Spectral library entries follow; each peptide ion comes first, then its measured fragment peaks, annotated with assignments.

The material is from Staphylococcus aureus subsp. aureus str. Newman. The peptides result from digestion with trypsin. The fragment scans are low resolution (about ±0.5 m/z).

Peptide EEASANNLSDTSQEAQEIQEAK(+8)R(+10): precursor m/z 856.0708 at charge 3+
mz = 312.09 rel = 46 ion = b3-H2O+
mz = 345.17 rel = 20
mz = 381.53 rel = 101
mz = 399.19 rel = 37 ion = b4-H2O+
mz = 446.30 rel = 32 ion = y7++
mz = 452.26 rel = 66
mz = 470.31 rel = 17
mz = 501.67 rel = 29
mz = 510.33 rel = 19
mz = 521.36 rel = 34 ion = y4+
mz = 537.34 rel = 23
mz = 545.92 rel = 28 ion = y9++
mz = 578.37 rel = 27
mz = 596.18 rel = 26
mz = 598.50 rel = 24
mz = 610.39 rel = 29
mz = 632.37 rel = 26 ion = y5-NH3+
mz = 637.05 rel = 29
mz = 655.48 rel = 25
mz = 674.75 rel = 70
mz = 681.32 rel = 65
mz = 698.28 rel = 79 ion = b7-H2O+
mz = 699.40 rel = 70
mz = 717.72 rel = 100 ion = y19+++ or y12++
mz = 740.72 rel = 69
mz = 746.53 rel = 99 ion = y20+++
mz = 764.43 rel = 110 ion = y21-H2O+++ or y21-NH3+++
mz = 768.39 rel = 108 ion = y13++
mz = 770.19 rel = 252 ion = y21+++
mz = 811.25 rel = 179 ion = b8-H2O+
mz = 812.44 rel = 124
mz = 826.16 rel = 386 ion = y14++
mz = 838.72 rel = 391 ion = b16++
mz = 840.10 rel = 89
mz = 844.41 rel = 673
mz = 869.60 rel = 938 ion = y15++
mz = 891.61 rel = 40 ion = y7+
mz = 898.49 rel = 28 ion = b9-H2O+
mz = 917.34 rel = 43
mz = 926.19 rel = 741 ion = y16++
mz = 929.35 rel = 29
mz = 942.08 rel = 26
mz = 974.56 rel = 56
mz = 975.17 rel = 59
mz = 983.22 rel = 642 ion = y17++
mz = 1008.24 rel = 70
mz = 1031.76 rel = 244
mz = 1040.24 rel = 1000 ion = y18++
mz = 1041.08 rel = 112
mz = 1067.01 rel = 64
mz = 1075.70 rel = 479 ion = y19++
mz = 1090.75 rel = 71 ion = y9+
mz = 1110.67 rel = 65
mz = 1119.28 rel = 497 ion = y20++
mz = 1120.19 rel = 71
mz = 1146.30 rel = 57
mz = 1154.57 rel = 212 ion = y21++
mz = 1155.30 rel = 203
mz = 1199.49 rel = 18
mz = 1206.92 rel = 18
mz = 1219.82 rel = 34
mz = 1369.19 rel = 29
mz = 1441.85 rel = 22
mz = 1459.10 rel = 30
Reliability: near certain

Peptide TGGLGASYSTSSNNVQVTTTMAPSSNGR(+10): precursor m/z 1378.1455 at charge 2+
mz = 530.45 rel = 53 ion = y5+
mz = 531.18 rel = 61
mz = 544.48 rel = 61 ion = b7+
mz = 610.25 rel = 63 ion = y6-NH3+
mz = 627.49 rel = 484 ion = y6+
mz = 628.57 rel = 100 ion = y6+ 13C
mz = 656.51 rel = 49
mz = 680.48 rel = 58 ion = y7-H2O+
mz = 698.32 rel = 212 ion = y7+
mz = 713.44 rel = 53
mz = 829.50 rel = 99 ion = y8+
mz = 930.52 rel = 212 ion = y9+
mz = 931.74 rel = 77
mz = 1013.70 rel = 61 ion = y10-H2O+
mz = 1031.72 rel = 239 ion = y10+
mz = 1032.45 rel = 111
mz = 1101.53 rel = 51
mz = 1113.19 rel = 54
mz = 1115.65 rel = 110 ion = y11-NH3+
mz = 1132.53 rel = 1000 ion = y11+
mz = 1133.63 rel = 498 ion = y11+ 13C
mz = 1142.05 rel = 77
mz = 1144.56 rel = 61
mz = 1152.71 rel = 58
mz = 1208.39 rel = 80
mz = 1230.91 rel = 58
mz = 1231.97 rel = 104 ion = y12+
mz = 1232.71 rel = 163
mz = 1270.93 rel = 73 ion = y25++
mz = 1298.59 rel = 54
mz = 1309.91 rel = 55
mz = 1316.82 rel = 59
mz = 1328.15 rel = 55
mz = 1352.15 rel = 87
mz = 1355.89 rel = 65
mz = 1359.88 rel = 296 ion = y13+
mz = 1360.73 rel = 245 ion = y13+ 13C
mz = 1395.90 rel = 68
mz = 1396.75 rel = 49
mz = 1458.95 rel = 58 ion = y14+
mz = 1459.90 rel = 80
mz = 1507.80 rel = 125 ion = b16-NH3+
mz = 1571.92 rel = 105
mz = 1572.94 rel = 79
mz = 1579.68 rel = 52
mz = 1588.94 rel = 60
mz = 1606.87 rel = 116 ion = b17-NH3+
mz = 1607.74 rel = 68 ion = b17-NH3+ 13C
mz = 1623.85 rel = 179 ion = b17+
mz = 1625.14 rel = 95
mz = 1690.13 rel = 78
mz = 1696.06 rel = 52
mz = 1726.21 rel = 56
mz = 1757.02 rel = 50 ion = y17-NH3+
mz = 1774.04 rel = 72 ion = y17+
mz = 1774.91 rel = 73 ion = y17+ 13C
mz = 1775.74 rel = 59
mz = 1801.93 rel = 70
mz = 1842.16 rel = 59
mz = 1842.84 rel = 113 ion = y18-H2O+
mz = 1860.98 rel = 126 ion = y18+
mz = 1862.08 rel = 71 ion = y18+ 13C
mz = 1927.13 rel = 63 ion = b20+
mz = 1927.96 rel = 126
Reliability: near certain

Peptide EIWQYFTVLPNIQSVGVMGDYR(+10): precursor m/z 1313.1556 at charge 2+
mz = 605.38 rel = 53
mz = 651.31 rel = 57 ion = y5+
mz = 702.41 rel = 38 ion = b5-H2O+
mz = 751.04 rel = 34
mz = 807.40 rel = 162 ion = y7+
mz = 808.40 rel = 31 ion = y7+ 13C
mz = 819.59 rel = 29
mz = 839.46 rel = 28 ion = a6+
mz = 848.56 rel = 37
mz = 866.64 rel = 27
mz = 902.55 rel = 55
mz = 903.40 rel = 40
mz = 906.68 rel = 56
mz = 907.52 rel = 38
mz = 932.56 rel = 40
mz = 938.74 rel = 32
mz = 968.58 rel = 66 ion = b7+
mz = 969.59 rel = 30 ion = b7+ 13C
mz = 993.54 rel = 91 ion = y9+
mz = 994.47 rel = 23 ion = y9+ 13C
mz = 998.55 rel = 23
mz = 1015.62 rel = 38
mz = 1031.65 rel = 61
mz = 1049.51 rel = 170 ion = b8-H2O+
mz = 1050.55 rel = 187 ion = b8-NH3+
mz = 1067.61 rel = 127 ion = b8+
mz = 1068.53 rel = 156
mz = 1070.77 rel = 39
mz = 1083.80 rel = 58
mz = 1099.47 rel = 48
mz = 1105.58 rel = 32
mz = 1121.74 rel = 54 ion = y10+
mz = 1156.40 rel = 22
mz = 1162.62 rel = 134 ion = b9-H2O+
mz = 1163.68 rel = 145 ion = b9-NH3+
mz = 1180.70 rel = 144 ion = b9+
mz = 1181.69 rel = 85 ion = b9+ 13C
mz = 1192.79 rel = 44
mz = 1218.31 rel = 26
mz = 1234.96 rel = 35
mz = 1444.71 rel = 32
mz = 1445.80 rel = 1000 ion = y13+
mz = 1446.84 rel = 709 ion = y13+ 13C
mz = 1447.80 rel = 39
mz = 1448.96 rel = 44
mz = 1472.81 rel = 28
mz = 1541.18 rel = 29
mz = 1548.91 rel = 34
mz = 1558.84 rel = 774 ion = y14+
mz = 1559.88 rel = 606 ion = y14+ 13C
mz = 1577.40 rel = 55
mz = 1605.03 rel = 46
mz = 1620.14 rel = 29
mz = 1633.91 rel = 31
mz = 1657.86 rel = 42 ion = y15+
mz = 1659.02 rel = 65
mz = 1759.13 rel = 84 ion = y16+
mz = 1760.02 rel = 26 ion = y16+ 13C
mz = 1784.10 rel = 24
mz = 1801.08 rel = 25 ion = b15-H2O+
mz = 1802.11 rel = 65 ion = b15-NH3+
mz = 1820.08 rel = 78
mz = 1907.00 rel = 50
mz = 1958.56 rel = 24
Reliability: near certain

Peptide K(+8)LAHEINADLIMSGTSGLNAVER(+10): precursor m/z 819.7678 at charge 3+
mz = 314.19 rel = 68 ion = y2+
mz = 413.33 rel = 90 ion = y3+
mz = 464.22 rel = 82
mz = 484.46 rel = 122 ion = y4+
mz = 498.44 rel = 95
mz = 556.70 rel = 71
mz = 557.53 rel = 370 ion = b10++
mz = 564.58 rel = 81
mz = 598.41 rel = 282 ion = y5+
mz = 600.69 rel = 98
mz = 607.56 rel = 331
mz = 613.85 rel = 804 ion = b11++
mz = 614.56 rel = 154
mz = 616.13 rel = 116
mz = 622.90 rel = 91
mz = 672.80 rel = 191
mz = 679.44 rel = 880 ion = b12++
mz = 711.49 rel = 220 ion = y6+
mz = 714.21 rel = 279 ion = b13-H2O++
mz = 723.02 rel = 1000 ion = b13++
mz = 742.62 rel = 259 ion = b14-H2O++
mz = 751.56 rel = 253 ion = b14++ or y7-NH3+
mz = 768.62 rel = 722 ion = y7+
mz = 779.89 rel = 157
mz = 793.15 rel = 189 ion = b15-H2O++
mz = 801.87 rel = 868 ion = b15++
mz = 802.66 rel = 508
mz = 807.90 rel = 754
mz = 836.68 rel = 219 ion = b16-H2O++
mz = 845.45 rel = 207 ion = b16++
mz = 855.58 rel = 556 ion = y8+
mz = 856.41 rel = 76 ion = y8+ 13C
mz = 865.15 rel = 73 ion = b17-H2O++
mz = 873.99 rel = 357 ion = b17++
mz = 911.87 rel = 135
mz = 920.67 rel = 97
mz = 921.67 rel = 92
mz = 930.61 rel = 392 ion = b18++
mz = 931.31 rel = 127
mz = 935.63 rel = 115
mz = 956.58 rel = 227 ion = y9+
mz = 987.79 rel = 168 ion = b19++
mz = 994.86 rel = 98
mz = 995.74 rel = 235
mz = 1009.56 rel = 82
mz = 1010.76 rel = 86
mz = 1013.78 rel = 470 ion = y10+
mz = 1023.11 rel = 325 ion = b20++
mz = 1063.76 rel = 236 ion = b21-H2O++
mz = 1064.74 rel = 101
mz = 1072.90 rel = 640 ion = b21++
mz = 1082.76 rel = 205
mz = 1083.63 rel = 84
mz = 1100.85 rel = 359 ion = y11+
mz = 1113.79 rel = 108 ion = b10+
mz = 1114.96 rel = 85 ion = b10+ 13C
mz = 1137.20 rel = 328 ion = b22++
mz = 1213.72 rel = 194 ion = y12-H2O+
mz = 1214.94 rel = 149
mz = 1226.96 rel = 152
mz = 1227.85 rel = 104
mz = 1230.80 rel = 71
mz = 1231.77 rel = 150 ion = y12+
mz = 1357.72 rel = 76 ion = b12+
Reliability: near certain